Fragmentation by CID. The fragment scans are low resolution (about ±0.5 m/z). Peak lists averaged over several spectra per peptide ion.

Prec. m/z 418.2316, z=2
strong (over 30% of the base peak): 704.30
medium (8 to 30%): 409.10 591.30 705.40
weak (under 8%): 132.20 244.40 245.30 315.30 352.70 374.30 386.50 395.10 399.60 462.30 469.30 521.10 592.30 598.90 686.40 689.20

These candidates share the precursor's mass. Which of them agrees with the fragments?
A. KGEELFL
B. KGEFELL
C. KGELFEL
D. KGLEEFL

B

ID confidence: 98%
Peak assignments: 132.20 -> y1 +L, 245.30 -> y2 +L, 374.30 -> y3 +E, 462.30 -> b4, 591.30 -> b5 +E, 704.30 -> b6 +L, 352.70 -> b6++, 686.40 -> b6-H2O, 409.10 -> precursor-H2O++, 592.30 -> b5 M+1, 705.40 -> b6 M+1